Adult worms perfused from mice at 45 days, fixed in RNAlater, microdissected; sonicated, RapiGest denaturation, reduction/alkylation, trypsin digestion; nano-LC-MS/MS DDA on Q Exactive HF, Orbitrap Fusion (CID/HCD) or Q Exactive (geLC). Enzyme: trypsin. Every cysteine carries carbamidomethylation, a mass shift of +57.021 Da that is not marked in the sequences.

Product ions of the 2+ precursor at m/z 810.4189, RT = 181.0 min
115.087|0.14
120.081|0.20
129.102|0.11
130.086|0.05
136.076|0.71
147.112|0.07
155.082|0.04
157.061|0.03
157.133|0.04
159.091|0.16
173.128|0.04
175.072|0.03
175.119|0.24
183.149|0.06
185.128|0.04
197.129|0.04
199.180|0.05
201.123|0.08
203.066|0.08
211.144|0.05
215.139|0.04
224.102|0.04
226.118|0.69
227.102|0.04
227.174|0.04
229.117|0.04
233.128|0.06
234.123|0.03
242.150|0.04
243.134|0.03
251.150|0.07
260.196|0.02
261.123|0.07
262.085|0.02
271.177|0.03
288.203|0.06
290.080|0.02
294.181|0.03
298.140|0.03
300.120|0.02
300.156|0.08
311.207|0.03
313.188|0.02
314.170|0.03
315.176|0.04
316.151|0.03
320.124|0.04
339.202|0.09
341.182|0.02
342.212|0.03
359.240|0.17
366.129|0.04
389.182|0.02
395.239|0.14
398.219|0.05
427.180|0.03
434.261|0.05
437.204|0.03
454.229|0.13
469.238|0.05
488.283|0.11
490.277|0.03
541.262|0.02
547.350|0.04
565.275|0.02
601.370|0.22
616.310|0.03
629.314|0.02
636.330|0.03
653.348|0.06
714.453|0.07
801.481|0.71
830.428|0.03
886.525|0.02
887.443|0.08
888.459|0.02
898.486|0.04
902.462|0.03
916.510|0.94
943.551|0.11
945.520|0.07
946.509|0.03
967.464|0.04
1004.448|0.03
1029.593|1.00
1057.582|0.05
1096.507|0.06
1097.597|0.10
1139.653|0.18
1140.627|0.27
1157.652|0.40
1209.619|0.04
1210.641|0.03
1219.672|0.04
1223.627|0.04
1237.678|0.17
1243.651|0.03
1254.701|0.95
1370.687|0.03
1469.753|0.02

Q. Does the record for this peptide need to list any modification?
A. No, none to report.

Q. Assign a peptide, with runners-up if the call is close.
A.
  SDYPQIDSLLEAIR (prob. 99%)

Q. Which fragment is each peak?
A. immonium Y 136.076, int(AI-CO) 157.133, int(SL-CO) 173.128, a2 175.072, y1 175.119, int(AI) 185.128, int(LL-CO) 199.180, int(SL) 201.123, b2 203.066, int(LE-CO) 215.139, int(PQ) 226.118, int(LL) 227.174, int(ID) 229.117, int(YP-CO) 233.128, int(QI) 242.150, int(LE) 243.134, int(YP) 261.123, y2-NH3 271.177, y2 288.203, int(IDS-H2O) 298.140, int(LEA) 314.170, int(IDS) 316.151, int(PQI) 339.202, y3-NH3 342.212, y3 359.240, b3 366.129, int(YPQ) 389.182, int(PQID) 454.229, y4 488.283, int(PQIDS) 541.262, y5 601.370, y6 714.453, y7 801.481, y8 916.510, y9 1029.593, y10-NH3 1140.627, y10 1157.652, y11-NH3 1237.678, y11 1254.701

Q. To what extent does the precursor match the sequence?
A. Calculated m/z: 810.4174; error: +1.8 ppm.

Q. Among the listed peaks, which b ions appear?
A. b2 and b3.

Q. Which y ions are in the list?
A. y1, y2, y3, y4, y5, y6, y7, y8, y9, y10 and y11.

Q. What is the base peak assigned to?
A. The annotation at m/z 1029.593 is y9, which stands for the last 9 residues (IDSLLEAIR), charge 1+.